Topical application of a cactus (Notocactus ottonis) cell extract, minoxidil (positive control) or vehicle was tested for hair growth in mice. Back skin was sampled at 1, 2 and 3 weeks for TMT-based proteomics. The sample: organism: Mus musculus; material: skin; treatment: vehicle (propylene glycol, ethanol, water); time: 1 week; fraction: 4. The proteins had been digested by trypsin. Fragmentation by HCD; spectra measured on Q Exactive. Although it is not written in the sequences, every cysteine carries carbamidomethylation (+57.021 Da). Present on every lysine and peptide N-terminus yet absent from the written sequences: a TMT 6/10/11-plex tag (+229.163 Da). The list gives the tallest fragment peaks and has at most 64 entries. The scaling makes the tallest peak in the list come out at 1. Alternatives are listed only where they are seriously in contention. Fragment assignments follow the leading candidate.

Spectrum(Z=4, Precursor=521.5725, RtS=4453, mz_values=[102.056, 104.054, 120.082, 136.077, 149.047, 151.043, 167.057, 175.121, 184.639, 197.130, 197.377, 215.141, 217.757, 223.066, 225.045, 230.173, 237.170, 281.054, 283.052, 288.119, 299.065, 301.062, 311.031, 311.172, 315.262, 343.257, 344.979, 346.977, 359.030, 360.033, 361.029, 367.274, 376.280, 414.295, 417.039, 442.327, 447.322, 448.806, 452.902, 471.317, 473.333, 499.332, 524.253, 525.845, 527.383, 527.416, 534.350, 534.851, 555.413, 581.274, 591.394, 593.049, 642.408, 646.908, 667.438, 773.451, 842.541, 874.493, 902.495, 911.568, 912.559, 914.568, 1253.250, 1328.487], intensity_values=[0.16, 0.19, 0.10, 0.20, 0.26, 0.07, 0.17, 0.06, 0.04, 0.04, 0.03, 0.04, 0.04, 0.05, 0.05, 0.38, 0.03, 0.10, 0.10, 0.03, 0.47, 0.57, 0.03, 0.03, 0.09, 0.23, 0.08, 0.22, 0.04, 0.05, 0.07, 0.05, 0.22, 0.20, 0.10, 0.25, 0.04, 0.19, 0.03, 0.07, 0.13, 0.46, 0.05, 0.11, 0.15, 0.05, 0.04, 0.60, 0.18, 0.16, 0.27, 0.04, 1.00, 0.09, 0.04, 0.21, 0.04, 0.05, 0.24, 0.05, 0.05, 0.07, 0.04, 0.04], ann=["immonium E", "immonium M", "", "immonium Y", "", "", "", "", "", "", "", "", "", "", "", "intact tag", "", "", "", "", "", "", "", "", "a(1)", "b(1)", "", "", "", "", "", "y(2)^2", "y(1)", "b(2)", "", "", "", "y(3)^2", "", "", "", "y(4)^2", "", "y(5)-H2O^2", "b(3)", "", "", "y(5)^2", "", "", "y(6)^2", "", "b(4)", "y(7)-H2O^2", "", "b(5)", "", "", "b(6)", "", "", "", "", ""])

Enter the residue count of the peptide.
A total of 12 residues.

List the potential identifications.
LALDMEIATYKK
ID confidence: 0.99

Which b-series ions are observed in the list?
b1, b2, b3, b4, b5 and b6.

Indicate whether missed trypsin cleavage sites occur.
Count: 1. Location: after K11.